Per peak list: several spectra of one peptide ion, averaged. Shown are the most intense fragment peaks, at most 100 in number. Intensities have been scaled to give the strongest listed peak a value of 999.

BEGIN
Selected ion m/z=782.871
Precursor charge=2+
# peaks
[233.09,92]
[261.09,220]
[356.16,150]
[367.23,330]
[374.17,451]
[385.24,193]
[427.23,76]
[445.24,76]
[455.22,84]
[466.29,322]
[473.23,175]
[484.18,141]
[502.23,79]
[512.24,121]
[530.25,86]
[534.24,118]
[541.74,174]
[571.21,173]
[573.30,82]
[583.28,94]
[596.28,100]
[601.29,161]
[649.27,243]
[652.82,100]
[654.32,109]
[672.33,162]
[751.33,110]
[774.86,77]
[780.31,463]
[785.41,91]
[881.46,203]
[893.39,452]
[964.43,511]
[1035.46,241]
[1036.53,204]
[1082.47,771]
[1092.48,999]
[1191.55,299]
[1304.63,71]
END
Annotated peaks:
534.24 y_4
649.27 y_5
780.31 y_6
893.39 y_7
964.43 y_8
1035.46 y_9
1092.48 y_10
1191.55 y_11
596.28 y_11²⁺
1304.63 y_12
652.82 y_12²⁺
261.09 b_2
374.17 b_3
473.23 b_4
530.25 b_5
601.29 b_6
672.33 b_7
785.41 b_8
356.16 b_3-H2O
455.22 b_4-H2O
512.24 b_5-H2O
583.28 b_6-H2O
654.32 b_7-H2O
233.09 a_2
445.24 a_4
573.30 a_6
Suggested sequence: EMLVGAALMDEETR [near certain, 99%]
Mods: none | Molecular formula: C64H109N17O24S2 | Calculated mass: 1563.7273 Da | Intensity explained: 67% | Backbone bonds with an ion: 9 of 13 | Order not shown by the fragments: E1-M2, E11-R14

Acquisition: Taxonomy: Zea mays. Spectra were acquired by CID fragmentation.